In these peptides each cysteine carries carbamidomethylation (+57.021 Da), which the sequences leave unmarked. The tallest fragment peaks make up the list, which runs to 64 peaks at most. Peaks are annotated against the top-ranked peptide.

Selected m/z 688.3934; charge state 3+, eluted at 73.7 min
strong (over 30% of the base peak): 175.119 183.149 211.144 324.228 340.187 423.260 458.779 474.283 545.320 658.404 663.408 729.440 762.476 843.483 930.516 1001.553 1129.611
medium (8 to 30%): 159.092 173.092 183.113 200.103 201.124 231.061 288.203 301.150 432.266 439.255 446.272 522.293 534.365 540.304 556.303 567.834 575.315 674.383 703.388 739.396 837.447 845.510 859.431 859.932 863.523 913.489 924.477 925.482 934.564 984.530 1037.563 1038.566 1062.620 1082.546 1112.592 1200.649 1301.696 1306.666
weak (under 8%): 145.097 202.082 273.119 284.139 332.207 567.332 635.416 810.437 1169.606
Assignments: 175.119 = y(1) | 288.203 = y(2) | 474.283 = y(3) | 545.320 = y(4) | 658.404 = y(5) | 729.440 = y(6) | 843.483 = y(7) | 930.516 = y(8) | 1001.553 = y(9) | 1129.611 = y(10) | 1200.649 = y(11) | 1301.696 = y(12) | 211.144 = b(2) | 324.228 = b(3) | 534.365 = b(5) | 663.408 = b(6) | 762.476 = b(7) | 863.523 = b(8) | 934.564 = b(9) | 1062.620 = b(10) | 913.489 = y(8)-NH3 | 984.530 = y(9)-NH3 | 1112.592 = y(10)-NH3 | 556.303 = y(10)-H2O 2+ | 845.510 = b(8)-H2O | 183.149 = a(2) | 635.416 = a(6) | 145.097 = int. TA-CO | 173.092 = int. TA | 183.113 = int. VT-H2O | 200.103 = int. AQ | 201.124 = int. VT | 202.082 = int. SN | 273.119 = int. ASN | 301.150 = int. TAQ | 340.187 = int. PLE | 439.255 = int. PLEV | 540.304 = int. PLEVT | 159.092 = imm(W)
Top hit: PLLPLEVTAQASNALAWLR (confidence 99%)
Mods: none
Calculated monoisotopic mass: 2062.1575 Da
Mass error: +0.4 ppm
Bond coverage: 16 of 18
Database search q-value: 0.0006
Species: Cupriavidus necator
Observed mass: 2062.158 Da
Stretches of unproven order: P1-L2, P4-L5

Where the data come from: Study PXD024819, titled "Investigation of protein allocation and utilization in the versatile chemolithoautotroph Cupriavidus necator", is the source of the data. The material is from Cupriavidus necator H16. Sample conditions: strain: H16 (DSM 428); genome: GCA_000009285.2; material: whole cells; setting: chemostat steady state; medium: minimal medium, ammonium limitation (fructose carbon source); dilution rate: 0.25 per hour. Digested with trypsin. Instrument = Q Exactive HF; fragmentation = HCD.